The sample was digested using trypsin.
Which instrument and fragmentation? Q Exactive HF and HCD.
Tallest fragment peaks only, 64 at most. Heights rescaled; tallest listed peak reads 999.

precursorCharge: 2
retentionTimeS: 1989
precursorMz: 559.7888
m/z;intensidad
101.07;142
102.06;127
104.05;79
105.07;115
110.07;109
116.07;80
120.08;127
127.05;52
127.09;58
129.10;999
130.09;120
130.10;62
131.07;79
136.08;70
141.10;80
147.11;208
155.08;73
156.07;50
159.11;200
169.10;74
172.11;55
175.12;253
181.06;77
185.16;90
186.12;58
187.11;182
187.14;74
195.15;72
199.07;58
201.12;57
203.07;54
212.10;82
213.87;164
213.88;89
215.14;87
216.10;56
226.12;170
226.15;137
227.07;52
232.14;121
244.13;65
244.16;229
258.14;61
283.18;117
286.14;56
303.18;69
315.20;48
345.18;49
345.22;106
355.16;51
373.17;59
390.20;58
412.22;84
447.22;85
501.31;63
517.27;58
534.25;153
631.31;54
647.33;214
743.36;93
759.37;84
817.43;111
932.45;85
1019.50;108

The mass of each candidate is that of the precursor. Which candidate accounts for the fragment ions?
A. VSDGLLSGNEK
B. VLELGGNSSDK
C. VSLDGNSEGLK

Answer: A
Series b and y, matched ions: 8 for A, 2 for B and 5 for C.

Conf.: 99%
Explained peaks: 147.11 y1, 390.20 y3, 447.22 y4, 534.25 y5, 647.33 y6, 817.43 y8, 1019.50 y10, 187.11 b2, 129.10 y1-H2O, 130.09 y1-NH3, 258.14 y2-H2O, 373.17 y3-NH3, 169.10 b2-H2O, 159.11 a2, 286.14 int DGL, 102.06 immonium E